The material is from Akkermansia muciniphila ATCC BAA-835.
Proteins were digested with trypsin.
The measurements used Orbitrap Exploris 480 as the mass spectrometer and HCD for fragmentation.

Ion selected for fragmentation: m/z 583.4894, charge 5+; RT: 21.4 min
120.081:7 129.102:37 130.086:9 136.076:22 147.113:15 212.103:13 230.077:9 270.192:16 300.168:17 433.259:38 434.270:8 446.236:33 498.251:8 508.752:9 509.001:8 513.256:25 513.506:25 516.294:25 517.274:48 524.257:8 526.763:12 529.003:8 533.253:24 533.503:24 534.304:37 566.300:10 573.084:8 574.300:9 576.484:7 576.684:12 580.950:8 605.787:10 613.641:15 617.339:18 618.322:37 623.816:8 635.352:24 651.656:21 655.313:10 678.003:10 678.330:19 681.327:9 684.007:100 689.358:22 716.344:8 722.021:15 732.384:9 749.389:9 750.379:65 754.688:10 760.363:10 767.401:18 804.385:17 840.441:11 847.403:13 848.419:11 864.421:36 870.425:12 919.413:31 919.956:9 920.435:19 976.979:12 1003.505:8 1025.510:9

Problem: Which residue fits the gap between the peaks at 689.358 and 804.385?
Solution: A gap of 115.027 fits aspartate (D), residue mass 115.027.

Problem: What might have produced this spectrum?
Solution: RLYTTDNPNVLRMEYKDDATAGNGAK (99%)

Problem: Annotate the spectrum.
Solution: 129.102 (y1-H2O+); 130.086 (y1-NH3+); 136.076 (imm Y); 147.113 (y1+); 212.103 (int. NP); 230.077 (int. DN); 270.192 (b2+); 433.259 (b3+); 446.236 (y5+); 516.294 (b4-H2O+); 517.274 (y6+); 524.257 (y11++); 534.304 (b4+); 605.787 (y12++); 613.641 (y17+++); 617.339 (b5-H2O+); 618.322 (y7+); 635.352 (b5+); 651.656 (y18+++); 684.007 (y19+++); 689.358 (y8+); 722.021 (y20+++); 750.379 (b6+); 760.363 (y21+++); 804.385 (y9+); 847.403 (b7-NH3+); 864.421 (b7+); 870.425 (y16++); 919.413 (y10+); 919.956 (y17++); 976.979 (y18++); 1025.510 (y19++)

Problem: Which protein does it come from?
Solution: Phosphoribosylaminoimidazole-succinocarboxamide synthase (purC, B2UP00), residues 11 to 36.

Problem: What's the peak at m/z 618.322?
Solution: Assignment for m/z 618.322: y7+, i.e. the last 7 residues (TAGNGAK), charge 1+.

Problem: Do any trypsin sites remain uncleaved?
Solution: 3 skipped, after R1, R12 and K16.